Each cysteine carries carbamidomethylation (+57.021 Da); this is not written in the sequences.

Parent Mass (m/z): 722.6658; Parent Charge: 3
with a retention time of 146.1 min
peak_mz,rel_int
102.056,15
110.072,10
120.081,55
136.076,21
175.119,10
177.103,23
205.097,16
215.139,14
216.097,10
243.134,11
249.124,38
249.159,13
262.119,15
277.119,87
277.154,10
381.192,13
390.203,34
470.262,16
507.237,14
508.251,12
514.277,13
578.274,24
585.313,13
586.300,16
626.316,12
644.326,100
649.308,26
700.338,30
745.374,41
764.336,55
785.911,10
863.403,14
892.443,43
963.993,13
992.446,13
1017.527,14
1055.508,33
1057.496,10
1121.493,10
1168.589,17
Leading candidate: GFGFVTYSSVEEVDAAM(ox)NAR [99%]
Modified residues: oxidation on M17
Chemical formula: C94H140N24O33S
Calculated monoisotopic mass: 2164.9735 Da
Precursor error: +0.9 ppm
Share of listed intensity explained: 41%
Bonds covered: 11 of 19
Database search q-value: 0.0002
Order not shown by the fragments: G1-F2, F4-V5, T6-V10, M17-A19
Peak annotations: 102.056: imm E | 120.081: imm F | 136.076: imm Y | 175.119: y1 | 177.103: a2 | 205.097: b2 | 262.119: b3 | 507.237: y4 | 508.251: b5 | 514.277: y5-CH4SO | 578.274: y5 | 585.313: y6-CH4SO | 649.308: y6 | 700.338: y7-CH4SO | 764.336: y7 | 863.403: y8 | 992.446: y9 | 1057.496: y10-CH4SO | 1121.493: y10

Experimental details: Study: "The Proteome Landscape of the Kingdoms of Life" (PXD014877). The sample: organism: Gallus gallus; fraction: high-pH fraction 7. Enzymatic digestion was performed using trypsin. Fragmentation: HCD; instrument: Q Exactive.